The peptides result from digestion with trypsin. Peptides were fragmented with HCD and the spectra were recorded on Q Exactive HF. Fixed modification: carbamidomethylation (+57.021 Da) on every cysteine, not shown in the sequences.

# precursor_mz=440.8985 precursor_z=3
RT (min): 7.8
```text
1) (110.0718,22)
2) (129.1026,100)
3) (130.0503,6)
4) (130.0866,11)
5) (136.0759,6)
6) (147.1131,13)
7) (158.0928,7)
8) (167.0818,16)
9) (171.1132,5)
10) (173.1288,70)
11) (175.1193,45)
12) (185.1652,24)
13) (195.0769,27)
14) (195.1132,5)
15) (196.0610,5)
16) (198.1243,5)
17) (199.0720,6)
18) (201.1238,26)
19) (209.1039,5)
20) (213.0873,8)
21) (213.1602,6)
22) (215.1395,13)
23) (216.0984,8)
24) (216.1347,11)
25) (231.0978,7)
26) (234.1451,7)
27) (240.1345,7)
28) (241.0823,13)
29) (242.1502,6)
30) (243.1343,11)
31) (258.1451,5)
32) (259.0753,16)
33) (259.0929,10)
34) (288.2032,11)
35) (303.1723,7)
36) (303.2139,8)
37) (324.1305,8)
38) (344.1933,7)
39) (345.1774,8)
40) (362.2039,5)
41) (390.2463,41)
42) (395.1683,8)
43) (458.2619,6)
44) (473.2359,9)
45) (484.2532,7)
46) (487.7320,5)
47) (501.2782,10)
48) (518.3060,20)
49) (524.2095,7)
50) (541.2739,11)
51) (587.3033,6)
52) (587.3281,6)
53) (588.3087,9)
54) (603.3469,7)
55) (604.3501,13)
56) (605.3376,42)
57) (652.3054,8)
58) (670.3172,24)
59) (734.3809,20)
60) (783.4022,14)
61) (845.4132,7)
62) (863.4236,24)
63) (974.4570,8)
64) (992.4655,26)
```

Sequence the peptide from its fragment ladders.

The precursor is at m/z 440.8985, its charge is 3+, and its neutral mass is 1319.674 Da.

y ladder, read from the C-terminal end, beginning with water plus a proton (19.018):
y1 175.1193: +156.1015 = R
y2 303.2139: +128.0946 = K
y3 390.2463: +87.0324 = S
y4 518.3060: +128.0597 = Q
y5 605.3376: +87.0316 = S
y6 734.3809: +129.0433 = E
y7 863.4236: +129.0427 = E
y8 992.4655: +129.0419 = E
Delta (MH+ - last y): 328.22 = residues not identified by this step

From a start of one proton (1.007), the b ions read from the N-terminal end:
b2 216.1347: +215.1274 = a gap that could be K + S
b4 458.2619: +242.1272 = a gap that could be E + L/I, or K + N
b5 587.3033: +129.0414 = E

Joining the ladders at b 216.1347 and y 992.4655: 113.09 = L/I

Partial sequence: [215.1274 Da]LEEESQSKR. I and L are not distinguished.

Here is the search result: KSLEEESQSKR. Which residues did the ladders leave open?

The gap of 215.1274 is KS, calculated 215.127.
Peptide mass: 1319.668 Da (calculated).

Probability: 99%
Labelled peaks: 158.0928 [y1-NH3]; 175.1193 [y1]; 198.1243 [b2-H2O]; 216.1347 [b2]; 303.1723 [y5++]; 303.2139 [y2]; 344.1933 [internal-QSK]; 390.2463 [y3]; 458.2619 [b4]; 487.7320 [y8-H2O++]; 501.2782 [y4-NH3]; 518.3060 [y4]; 587.3033 [b5]; 587.3281 [y5-H2O]; 588.3087 [y5-NH3]; 605.3376 [y5]; 734.3809 [y6]; 845.4132 [y7-H2O]; 863.4236 [y7]; 974.4570 [y8-H2O]; 992.4655 [y8]